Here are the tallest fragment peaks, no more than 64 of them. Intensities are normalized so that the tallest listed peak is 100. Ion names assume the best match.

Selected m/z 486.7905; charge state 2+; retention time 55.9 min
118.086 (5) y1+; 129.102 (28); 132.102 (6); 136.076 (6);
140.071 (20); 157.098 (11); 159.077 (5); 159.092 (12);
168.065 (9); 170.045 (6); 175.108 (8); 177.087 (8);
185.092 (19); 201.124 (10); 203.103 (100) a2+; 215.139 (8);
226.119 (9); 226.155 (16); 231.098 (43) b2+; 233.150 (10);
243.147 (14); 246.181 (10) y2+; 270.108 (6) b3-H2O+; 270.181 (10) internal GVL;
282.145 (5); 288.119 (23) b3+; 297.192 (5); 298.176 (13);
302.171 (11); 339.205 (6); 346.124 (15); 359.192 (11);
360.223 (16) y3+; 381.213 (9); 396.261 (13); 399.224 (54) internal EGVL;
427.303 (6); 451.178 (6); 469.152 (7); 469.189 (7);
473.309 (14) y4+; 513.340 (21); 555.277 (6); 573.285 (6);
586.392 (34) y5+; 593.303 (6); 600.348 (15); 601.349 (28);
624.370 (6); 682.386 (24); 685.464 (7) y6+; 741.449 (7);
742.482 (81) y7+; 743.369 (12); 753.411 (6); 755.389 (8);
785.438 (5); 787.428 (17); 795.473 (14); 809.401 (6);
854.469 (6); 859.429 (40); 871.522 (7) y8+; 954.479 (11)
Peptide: TEGVLINKV (confident)
Modified residues: none | Molecular formula: C43H77N11O14 | Theoretical neutral mass: 971.5651 Da | Precursor error: +1.3 ppm | Explained intensity: 42% | From protein: TSC22 domain family protein 1 (TSC22D1, Q15714) | Taxon: Homo sapiens | Order taken from the database: none

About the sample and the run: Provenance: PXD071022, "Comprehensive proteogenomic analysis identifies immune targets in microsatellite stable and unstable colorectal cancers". Material from Homo sapiens was analysed. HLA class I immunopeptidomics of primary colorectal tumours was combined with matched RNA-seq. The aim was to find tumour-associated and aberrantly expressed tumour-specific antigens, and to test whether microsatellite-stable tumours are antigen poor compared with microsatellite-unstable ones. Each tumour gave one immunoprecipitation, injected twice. The sample: material: primary tumor tissue (large intestine); clinical group: mucinous adenocarcinoma; extract: HLA class I peptides (W6/32 immunoprecipitation). Was there a digestion step? No, the peptides were measured without protease treatment. The measurements were made on Orbitrap Ascend.